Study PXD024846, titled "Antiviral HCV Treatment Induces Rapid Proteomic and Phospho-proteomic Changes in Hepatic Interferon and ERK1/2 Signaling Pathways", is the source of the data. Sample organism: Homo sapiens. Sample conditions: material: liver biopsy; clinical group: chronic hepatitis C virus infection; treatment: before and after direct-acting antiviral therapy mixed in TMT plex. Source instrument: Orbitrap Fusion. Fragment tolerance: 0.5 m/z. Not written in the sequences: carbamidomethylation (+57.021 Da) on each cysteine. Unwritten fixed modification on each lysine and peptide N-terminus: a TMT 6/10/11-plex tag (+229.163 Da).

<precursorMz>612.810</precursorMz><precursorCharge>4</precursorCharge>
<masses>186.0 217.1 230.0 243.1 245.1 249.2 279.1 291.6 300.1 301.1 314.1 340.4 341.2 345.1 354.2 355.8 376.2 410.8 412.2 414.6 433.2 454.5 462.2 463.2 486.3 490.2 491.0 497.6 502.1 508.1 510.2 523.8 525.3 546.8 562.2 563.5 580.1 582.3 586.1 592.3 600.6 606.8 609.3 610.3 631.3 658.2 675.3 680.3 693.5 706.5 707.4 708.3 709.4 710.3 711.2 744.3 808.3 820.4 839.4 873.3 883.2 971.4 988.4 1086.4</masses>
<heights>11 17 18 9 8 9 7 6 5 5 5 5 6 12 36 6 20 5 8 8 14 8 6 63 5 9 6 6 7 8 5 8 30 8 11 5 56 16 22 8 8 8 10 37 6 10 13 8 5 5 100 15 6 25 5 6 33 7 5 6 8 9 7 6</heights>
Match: LS(ph)LGQYDNDAGGQLPFSK, 0.99
Modifications: phosphorylation on S2
Calculated mass: 2447.2140 Da
Protein match: Tensin-3 (TNS3, Q68CZ2)
Protein's organism: Homo sapiens
Observed mass: 2447.211 Da
Residues the ladder does not order: L1-S2, L3-G4, N8-D9, A10-Q13
Assignments:
354.2 → y4^2
376.2 → y1
410.8 → y5^2
412.2 → b2-H3PO4
463.2 → y2
510.2 → b2
525.3 → b3-H3PO4
582.3 → b4-H3PO4
592.3 → y3-H2O
609.3 → b9-H3PO4^2
610.3 → y3
658.2 → b9^2
680.3 → b4
707.4 → y4
708.3 → y4 iso1
710.3 → b5-H3PO4
711.2 → b5-H3PO4 iso1
808.3 → b5
820.4 → y5
971.4 → b6
1086.4 → b7